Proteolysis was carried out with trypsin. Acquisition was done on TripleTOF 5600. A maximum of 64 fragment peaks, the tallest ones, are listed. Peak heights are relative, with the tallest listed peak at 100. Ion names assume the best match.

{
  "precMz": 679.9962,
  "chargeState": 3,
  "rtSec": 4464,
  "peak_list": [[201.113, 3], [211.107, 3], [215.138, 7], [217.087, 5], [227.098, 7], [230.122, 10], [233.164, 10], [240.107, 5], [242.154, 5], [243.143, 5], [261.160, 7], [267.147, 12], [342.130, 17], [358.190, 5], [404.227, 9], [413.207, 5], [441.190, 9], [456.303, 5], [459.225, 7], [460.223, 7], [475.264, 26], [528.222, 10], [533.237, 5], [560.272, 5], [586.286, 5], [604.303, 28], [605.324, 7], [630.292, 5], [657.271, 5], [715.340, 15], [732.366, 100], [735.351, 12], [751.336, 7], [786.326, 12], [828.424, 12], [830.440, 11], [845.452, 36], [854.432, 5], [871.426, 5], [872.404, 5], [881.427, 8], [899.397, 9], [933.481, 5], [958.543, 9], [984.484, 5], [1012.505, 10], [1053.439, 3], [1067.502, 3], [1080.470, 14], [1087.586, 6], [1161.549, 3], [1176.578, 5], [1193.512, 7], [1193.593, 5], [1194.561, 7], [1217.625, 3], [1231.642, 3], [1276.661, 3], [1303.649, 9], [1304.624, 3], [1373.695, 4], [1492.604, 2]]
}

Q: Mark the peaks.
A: 404.227 (y3); 475.264 (y4); 604.303 (y5); 732.366 (y6); 845.452 (y7); 958.543 (y8); 1087.586 (y9); 1303.649 (y11); 1080.470 (b9); 586.286 (y5-H2O); 715.340 (y6-NH3); 828.424 (y7-NH3); 267.147 (a2); 342.130 (int. PED); 657.271 (int. PEDVSE)

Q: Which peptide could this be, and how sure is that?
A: {"FFPEDVSEELIQEATQR": "fairly confident"}